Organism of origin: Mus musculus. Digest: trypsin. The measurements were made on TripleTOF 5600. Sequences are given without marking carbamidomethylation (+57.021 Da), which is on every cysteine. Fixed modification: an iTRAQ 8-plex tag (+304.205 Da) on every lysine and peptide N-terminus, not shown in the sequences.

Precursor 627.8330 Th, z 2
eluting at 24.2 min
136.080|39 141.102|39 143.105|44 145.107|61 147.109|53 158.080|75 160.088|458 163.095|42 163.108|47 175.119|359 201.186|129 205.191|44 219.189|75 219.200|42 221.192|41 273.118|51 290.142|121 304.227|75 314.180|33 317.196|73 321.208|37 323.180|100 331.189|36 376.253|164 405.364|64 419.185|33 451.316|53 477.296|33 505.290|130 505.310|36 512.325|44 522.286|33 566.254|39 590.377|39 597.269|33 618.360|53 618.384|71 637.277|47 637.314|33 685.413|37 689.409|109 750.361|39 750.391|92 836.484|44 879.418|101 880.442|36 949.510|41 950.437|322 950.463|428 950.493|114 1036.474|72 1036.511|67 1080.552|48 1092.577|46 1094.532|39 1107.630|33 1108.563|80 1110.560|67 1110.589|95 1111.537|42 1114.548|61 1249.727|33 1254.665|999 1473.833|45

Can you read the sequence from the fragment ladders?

The precursor appears at m/z 627.8330 with charge 2+; its neutral mass is 1253.651 Da.

The y series goes from the C-terminus, and its starting value is water plus a proton (19.018):
y1 175.119: +156.101 = R
y2 290.142: +115.023 = D
y3 419.185: +129.043 = E
y4 566.254: +147.069 = F
y6 750.391: +184.137 = a gap, perhaps A + L/I
y7 879.418: +129.027 = E
Between the last y ion and the whole peptide (MH+): 375.24 = A with the terminal +304.21

b ladder from the N-terminus, baseline proton = 1.007:
b1 376.253: +375.246 = A with the terminal +304.21
b2 505.290: +129.037 = E
b3 618.384: +113.094 = L/I
b4 689.409: +71.025 = A
b5 836.484: +147.075 = F
b7 1080.552: +244.068 = a gap, perhaps D + E
Gap from the last b ion to MH+ - H2O: 156.10 = R

Matched to AEIAFEDR, 1253.656 Da calc. These steps cannot tell L from I.

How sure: 99%
Interpreted peaks:
1254.665 precursor
175.119 y1
376.253 b1
505.290 b2
290.142 y2
689.409 b4
879.418 y7
750.391 y6
618.384 b3
273.118 y2-NH3
1080.552 b7
836.484 b5
566.254 y4
590.377 a3
477.296 a2
419.185 y3